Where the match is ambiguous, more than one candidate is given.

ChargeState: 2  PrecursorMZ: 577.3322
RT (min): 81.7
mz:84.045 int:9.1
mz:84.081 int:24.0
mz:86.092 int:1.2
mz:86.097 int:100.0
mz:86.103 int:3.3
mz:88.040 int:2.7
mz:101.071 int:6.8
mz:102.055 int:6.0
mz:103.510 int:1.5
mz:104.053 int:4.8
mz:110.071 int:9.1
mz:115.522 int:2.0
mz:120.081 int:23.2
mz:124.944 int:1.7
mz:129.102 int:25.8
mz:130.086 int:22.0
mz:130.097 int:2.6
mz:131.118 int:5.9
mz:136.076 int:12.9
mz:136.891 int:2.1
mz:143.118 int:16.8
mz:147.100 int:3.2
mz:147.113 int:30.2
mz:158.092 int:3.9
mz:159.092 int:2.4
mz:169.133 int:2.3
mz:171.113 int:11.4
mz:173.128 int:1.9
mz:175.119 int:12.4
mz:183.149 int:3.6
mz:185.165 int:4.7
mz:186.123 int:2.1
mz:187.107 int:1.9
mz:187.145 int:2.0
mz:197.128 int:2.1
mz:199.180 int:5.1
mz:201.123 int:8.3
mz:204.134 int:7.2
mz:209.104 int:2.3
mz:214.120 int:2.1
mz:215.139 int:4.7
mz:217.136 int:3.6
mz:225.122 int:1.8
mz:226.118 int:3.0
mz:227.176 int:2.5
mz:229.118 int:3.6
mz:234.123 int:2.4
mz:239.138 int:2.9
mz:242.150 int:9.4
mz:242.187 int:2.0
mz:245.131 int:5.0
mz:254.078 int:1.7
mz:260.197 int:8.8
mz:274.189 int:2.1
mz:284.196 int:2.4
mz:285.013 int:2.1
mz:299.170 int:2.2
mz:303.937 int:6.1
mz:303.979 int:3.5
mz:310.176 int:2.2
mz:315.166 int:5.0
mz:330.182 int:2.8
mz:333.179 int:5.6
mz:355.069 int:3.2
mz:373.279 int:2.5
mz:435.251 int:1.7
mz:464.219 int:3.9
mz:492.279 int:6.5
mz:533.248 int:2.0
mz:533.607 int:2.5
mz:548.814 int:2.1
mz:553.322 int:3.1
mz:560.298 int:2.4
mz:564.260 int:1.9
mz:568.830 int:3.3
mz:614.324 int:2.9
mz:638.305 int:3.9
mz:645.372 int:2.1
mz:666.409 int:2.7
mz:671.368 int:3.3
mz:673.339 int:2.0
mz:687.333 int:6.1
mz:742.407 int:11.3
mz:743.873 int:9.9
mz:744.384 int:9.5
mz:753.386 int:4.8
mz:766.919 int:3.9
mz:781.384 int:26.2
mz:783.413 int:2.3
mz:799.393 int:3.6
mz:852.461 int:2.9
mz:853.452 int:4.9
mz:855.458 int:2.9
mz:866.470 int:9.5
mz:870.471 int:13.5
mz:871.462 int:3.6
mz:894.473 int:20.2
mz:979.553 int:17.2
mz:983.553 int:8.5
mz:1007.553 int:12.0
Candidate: GLLQAFELLK, carrying a sodium ion in place of a proton (+21.982 Da) at an undetermined site
Match probability: 90%
Taxon: Mus musculus
Fragment annotation: 147.113 y1+ | 260.197 y2+ | 373.279 y3+ | 671.368 y5+ | 742.407 y6+ | 870.471 y7+ | 983.553 y8+ | 492.279 y8++ | 171.113 b2+ | 284.196 b3+ | 781.384 b7+ | 894.473 b8+ | 1007.553 b9+ | 129.102 y1-H2O+ | 130.086 y1-NH3+ | 242.187 y2-H2O+ | 852.461 y7-H2O+ | 143.118 a2+ | 753.386 a7+ | 866.470 a8+ | 979.553 a9+ | 199.180 int LL-CO | 227.176 int LL | 242.150 int LQ | 84.045 imm Q-NH3 | 84.081 imm K-NH3 | 86.097 imm L/I | 101.071 imm Q | 120.081 imm F

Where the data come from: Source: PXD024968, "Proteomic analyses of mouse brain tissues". In terms of species, the sample is from Mus musculus. Proteolysis: trypsin. Fragmentation was carried out by HCD, with Q Exactive HF as the instrument.